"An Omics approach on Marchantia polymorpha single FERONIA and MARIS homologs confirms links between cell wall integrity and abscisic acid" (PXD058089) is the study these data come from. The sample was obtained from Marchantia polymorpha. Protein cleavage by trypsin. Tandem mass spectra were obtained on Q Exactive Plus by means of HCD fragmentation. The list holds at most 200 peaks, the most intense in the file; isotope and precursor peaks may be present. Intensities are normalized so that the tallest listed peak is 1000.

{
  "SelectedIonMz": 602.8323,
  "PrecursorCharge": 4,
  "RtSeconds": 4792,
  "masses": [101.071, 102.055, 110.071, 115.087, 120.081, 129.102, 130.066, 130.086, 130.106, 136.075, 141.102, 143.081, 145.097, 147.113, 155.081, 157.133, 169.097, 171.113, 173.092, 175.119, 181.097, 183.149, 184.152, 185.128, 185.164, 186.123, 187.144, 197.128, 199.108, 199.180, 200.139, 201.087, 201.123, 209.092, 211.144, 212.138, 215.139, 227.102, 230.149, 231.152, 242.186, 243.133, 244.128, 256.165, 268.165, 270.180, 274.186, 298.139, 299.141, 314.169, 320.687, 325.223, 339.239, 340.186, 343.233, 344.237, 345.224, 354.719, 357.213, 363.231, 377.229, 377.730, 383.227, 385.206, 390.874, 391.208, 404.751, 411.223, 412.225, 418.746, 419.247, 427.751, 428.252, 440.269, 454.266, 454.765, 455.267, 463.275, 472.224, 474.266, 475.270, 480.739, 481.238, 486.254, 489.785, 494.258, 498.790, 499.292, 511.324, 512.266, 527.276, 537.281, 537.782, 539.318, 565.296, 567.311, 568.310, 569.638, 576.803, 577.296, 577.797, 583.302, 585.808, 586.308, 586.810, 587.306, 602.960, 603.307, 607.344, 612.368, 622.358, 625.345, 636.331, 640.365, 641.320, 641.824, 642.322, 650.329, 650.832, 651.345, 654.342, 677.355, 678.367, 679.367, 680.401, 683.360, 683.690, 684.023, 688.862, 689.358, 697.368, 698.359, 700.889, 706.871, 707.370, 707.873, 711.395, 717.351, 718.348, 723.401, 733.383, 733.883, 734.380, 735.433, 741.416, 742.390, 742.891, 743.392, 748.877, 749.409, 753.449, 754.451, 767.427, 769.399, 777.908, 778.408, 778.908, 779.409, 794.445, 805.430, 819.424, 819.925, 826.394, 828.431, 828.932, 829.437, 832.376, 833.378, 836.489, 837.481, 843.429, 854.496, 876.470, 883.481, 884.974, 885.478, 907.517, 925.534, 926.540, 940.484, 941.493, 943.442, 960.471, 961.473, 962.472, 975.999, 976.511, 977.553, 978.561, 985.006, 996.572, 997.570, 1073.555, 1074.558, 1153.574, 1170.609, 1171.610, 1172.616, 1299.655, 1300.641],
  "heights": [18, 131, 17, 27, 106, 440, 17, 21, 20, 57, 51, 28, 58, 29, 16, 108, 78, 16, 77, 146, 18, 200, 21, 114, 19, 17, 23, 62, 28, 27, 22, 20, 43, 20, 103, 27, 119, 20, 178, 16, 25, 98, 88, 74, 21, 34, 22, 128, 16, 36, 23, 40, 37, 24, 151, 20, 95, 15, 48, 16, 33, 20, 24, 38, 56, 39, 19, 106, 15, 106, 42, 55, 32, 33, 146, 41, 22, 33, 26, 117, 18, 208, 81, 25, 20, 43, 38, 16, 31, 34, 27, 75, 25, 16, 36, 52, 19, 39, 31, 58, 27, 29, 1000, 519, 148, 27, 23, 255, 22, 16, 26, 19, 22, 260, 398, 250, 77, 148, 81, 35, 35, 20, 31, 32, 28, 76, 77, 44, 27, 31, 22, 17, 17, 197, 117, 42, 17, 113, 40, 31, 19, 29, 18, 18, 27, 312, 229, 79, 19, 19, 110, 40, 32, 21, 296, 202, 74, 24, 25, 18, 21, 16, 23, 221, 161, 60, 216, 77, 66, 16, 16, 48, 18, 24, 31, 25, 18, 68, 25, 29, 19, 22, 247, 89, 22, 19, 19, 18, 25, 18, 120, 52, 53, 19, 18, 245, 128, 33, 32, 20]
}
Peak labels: 102.055 -> immonium E; 115.087 -> int. AA-CO; 141.102 -> int. PA-CO; 143.081 -> int. AA; 145.097 -> int. TA-CO; 155.081 -> int. TA-H2O; 157.133 -> int. AL-CO; 169.097 -> int. PA; 171.113 -> int. AV; 173.092 -> int. TA; 175.119 -> y1; 183.149 -> int. IP-CO; 184.152 -> int. IP-CO M+1; 185.128 -> int. AL; 187.144 -> int. LT-CO; 197.128 -> int. LT-H2O; 199.108 -> int. EP-CO; 201.087 -> int. AE; 209.092 -> int. EP-H2O; 211.144 -> int. IP; 212.138 -> b2-H2O; 215.139 -> int. LT; 227.102 -> int. EP; 230.149 -> b2; 231.152 -> b2 M+1; 242.186 -> int. KI; 243.133 -> int. EL; 244.128 -> int. KD; 256.165 -> b5^2+; 274.186 -> y2; 298.139 -> int. PAE; 299.141 -> int. PAE M+1; 314.169 -> int. AEL; 320.687 -> b6^2+; 325.223 -> b3-H2O; 339.239 -> int. KIP; 340.186 -> int. LEP; 343.233 -> b3; 344.237 -> b3 M+1; 345.224 -> y3; 357.213 -> int. IKD; 377.229 -> b7^2+; 377.730 -> b7^2+ M+1; 385.206 -> int. AALE; 390.874 -> y10^3+; 391.208 -> y10^3+ M+1; 411.223 -> int. IPAE; 412.225 -> int. IPAE M+1; 418.746 -> b8-H2O^2+; 419.247 -> b8-H2O^2+ M+1; 427.751 -> b8^2+; 428.252 -> b8^2+ M+1; 454.266 -> b9-H2O^2+; 454.765 -> b9-H2O^2+ M+1; 455.267 -> b9-H2O^2+ M+2; 463.275 -> b9^2+; 472.224 -> y8-NH3^2+; 474.266 -> y4; 475.270 -> y4 M+1; 480.739 -> y8^2+; 481.238 -> y8^2+ M+1; 489.785 -> b10-H2O^2+; 498.790 -> b10^2+; 499.292 -> b10^2+ M+1; 511.324 -> b5; 537.281 -> y9^2+; 537.782 -> y9^2+ M+1; 568.310 -> int. PIKDN; 576.803 -> y10-H2O^2+; 577.296 -> y10-NH3^2+; 577.797 -> y10-NH3^2+ M+1; 585.808 -> y10^2+; 586.308 -> y10^2+ M+1; 586.810 -> y10^2+ M+2; 587.306 -> y10^2+ M+3; 612.368 -> a6; 622.358 -> b6-H2O; 640.365 -> b6; 641.320 -> y11-H2O^2+; 641.824 -> y11-H2O^2+ M+1; 642.322 -> y11-H2O^2+ M+2; 650.329 -> y11^2+; 650.832 -> y11^2+ M+1; 689.358 -> y19^3+; 698.359 -> y12-NH3^2+; 706.871 -> y12^2+; 707.370 -> y12^2+ M+1; 707.873 -> y12^2+ M+2; 717.351 -> y6; 718.348 -> y6 M+1; 733.383 -> y13-H2O^2+; 733.883 -> y13-NH3^2+; 734.380 -> y13-NH3^2+ M+1; 735.433 -> b7-H2O; 742.390 -> y13^2+; 742.891 -> y13^2+ M+1; 743.392 -> y13^2+ M+2; 753.449 -> b7; 754.451 -> b7 M+1; 769.399 -> y14-NH3^2+; 777.908 -> y14^2+; 778.408 -> y14^2+ M+1; 778.908 -> y14^2+ M+2; 779.409 -> y14^2+ M+3; 819.424 -> y15-H2O^2+; 819.925 -> y15-H2O^2+ M+1; 828.431 -> y15^2+; 828.932 -> y15^2+ M+1; 829.437 -> y15^2+ M+2; 832.376 -> y7; 833.378 -> y7 M+1; 836.489 -> b8-H2O; 854.496 -> b8; 884.974 -> y16^2+; 885.478 -> y16^2+ M+1; 907.517 -> b9-H2O; 925.534 -> b9; 926.540 -> b9 M+1; 940.484 -> y17-H2O^2+; 943.442 -> y8-NH3; 960.471 -> y8; 961.473 -> y8 M+1; 962.472 -> y8 M+2; 975.999 -> y18-H2O^2+; 978.561 -> b10-H2O; 985.006 -> y18^2+; 996.572 -> b10; 997.570 -> b10 M+1; 1073.555 -> y9; 1074.558 -> y9 M+1; 1153.574 -> y10-NH3; 1170.609 -> y10; 1171.610 -> y10 M+1; 1172.616 -> y10 M+2; 1299.655 -> y11
Candidate sequences:
* TKIPAELTAALEPIKDNEEAVR [99%]
PTMs: none
Theoretical neutral mass: 2407.2959 Da
Precursor error: +1.8 ppm
Matched intensity: 82%
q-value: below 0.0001
Taxon: Marchantia polymorpha
Order not fixed by the main ion series: T1-K2, N17-E18